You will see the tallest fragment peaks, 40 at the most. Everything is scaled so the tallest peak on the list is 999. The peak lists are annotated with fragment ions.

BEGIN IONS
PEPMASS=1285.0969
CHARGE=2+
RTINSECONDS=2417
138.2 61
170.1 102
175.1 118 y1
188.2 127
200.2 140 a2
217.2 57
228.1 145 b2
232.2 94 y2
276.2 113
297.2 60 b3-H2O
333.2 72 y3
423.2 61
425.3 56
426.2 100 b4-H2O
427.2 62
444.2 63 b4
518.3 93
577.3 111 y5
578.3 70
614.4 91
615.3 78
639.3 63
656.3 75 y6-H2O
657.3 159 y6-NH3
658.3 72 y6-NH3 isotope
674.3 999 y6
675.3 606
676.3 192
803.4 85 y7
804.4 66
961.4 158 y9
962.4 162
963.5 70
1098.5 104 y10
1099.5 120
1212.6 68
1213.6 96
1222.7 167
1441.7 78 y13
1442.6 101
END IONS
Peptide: NLSEM(+15.99)QFYVTQNHGTEPPFTGR
Match probability: 0.99
PTMs: oxidation on M5
Formula: C112H165N31O37S
Intensity explained: 50%
Bond coverage: 11 of 21
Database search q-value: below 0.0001
From protein: Peptide methionine sulfoxide reductase MsrB (msrB, P0A748)
Residues: 13-34
Precursor neutral mass: 2568.179 Da

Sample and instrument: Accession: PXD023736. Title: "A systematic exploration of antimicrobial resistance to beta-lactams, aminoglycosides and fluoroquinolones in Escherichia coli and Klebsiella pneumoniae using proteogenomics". Taxonomy: Escherichia coli. Clinical Escherichia coli and Klebsiella pneumoniae isolates were profiled by whole genome sequencing, broth microdilution susceptibility testing and shotgun proteomics to see which antimicrobial resistance proteins can be detected by LC-MS/MS and explain resistance to beta-lactams, aminoglycosides and fluoroquinolones. Protein abundances, including porins, were compared between resistant and susceptible isolates. Experimental condition: material: cell pellet; medium: Mueller-Hinton II broth; time: overnight culture. The protein sample was treated with trypsin for digestion. The fragmentation method was HCD, and the measurements were made on Orbitrap Fusion Lumos. The fragment scans are low resolution (about ±0.5 m/z).